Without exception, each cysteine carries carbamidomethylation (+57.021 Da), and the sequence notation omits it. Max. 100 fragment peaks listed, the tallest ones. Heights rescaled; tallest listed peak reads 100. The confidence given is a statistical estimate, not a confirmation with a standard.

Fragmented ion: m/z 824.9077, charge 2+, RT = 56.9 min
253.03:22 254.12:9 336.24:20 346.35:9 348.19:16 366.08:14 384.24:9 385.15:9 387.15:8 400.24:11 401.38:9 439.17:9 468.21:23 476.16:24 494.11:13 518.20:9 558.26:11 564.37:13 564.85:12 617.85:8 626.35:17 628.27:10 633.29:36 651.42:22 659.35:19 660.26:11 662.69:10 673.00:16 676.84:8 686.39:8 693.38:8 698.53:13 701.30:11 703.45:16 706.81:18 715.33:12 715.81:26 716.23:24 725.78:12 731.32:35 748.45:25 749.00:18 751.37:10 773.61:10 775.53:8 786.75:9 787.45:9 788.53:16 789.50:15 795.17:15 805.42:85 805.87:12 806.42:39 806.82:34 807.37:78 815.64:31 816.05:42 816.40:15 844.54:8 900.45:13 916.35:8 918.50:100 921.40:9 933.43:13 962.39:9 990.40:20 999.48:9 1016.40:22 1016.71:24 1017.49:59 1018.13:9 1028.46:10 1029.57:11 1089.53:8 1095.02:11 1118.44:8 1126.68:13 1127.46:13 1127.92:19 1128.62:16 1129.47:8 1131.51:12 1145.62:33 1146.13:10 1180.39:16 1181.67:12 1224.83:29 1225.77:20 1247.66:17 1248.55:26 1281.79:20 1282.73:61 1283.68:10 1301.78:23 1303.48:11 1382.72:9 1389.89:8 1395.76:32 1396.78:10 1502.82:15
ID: FAEGVQVLGDDGDKAK, 0.99
Matched intensity: 34% | Bonds covered: 10 of 15 | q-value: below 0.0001 | From protein: EF-hand domain-containing protein (AB1Y20_017600, A0AB34JNV8) | Protein positions: 106-121 | Neutral mass: 1647.801 Da | Order not fixed by the main ion series: F1-E3, G4-V5, G12-D13, K14-A15
Annotation: 346.35 is y3+ | 348.19 is b3+ | 387.15 is b4-H2O+ | 518.20 is y5+ | 633.29 is y6+ | 651.42 is y13++ | 703.45 is a7+ | 731.32 is b7+ | 748.45 is y7+ | 805.42 is y8+ | 816.05 is p-H2O++ | 844.54 is b8+ | 900.45 is y9-H2O+ | 918.50 is y9+ | 999.48 is b10-NH3+ or y10-H2O+ | 1016.71 is b10+ | 1017.49 is y10+ | 1128.62 is y11-NH3+ | 1129.47 is y11-NH3+ 13C | 1131.51 is b11+ | 1145.62 is y11+ | 1301.78 is y13+ | 1303.48 is b13+ | 1502.82 is b15+

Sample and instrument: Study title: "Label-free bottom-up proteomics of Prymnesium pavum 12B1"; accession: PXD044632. In terms of species, the sample is from Prymnesium parvum. The sample: strain: 12B1; material: lyophilized cell pellet; extract: tryptic peptides (urea/SDS lysate). Proteolytic enzyme: trypsin. Fragmentation was carried out by CID, with Orbitrap Fusion as the instrument. The fragment scans are low resolution (about ±0.5 m/z).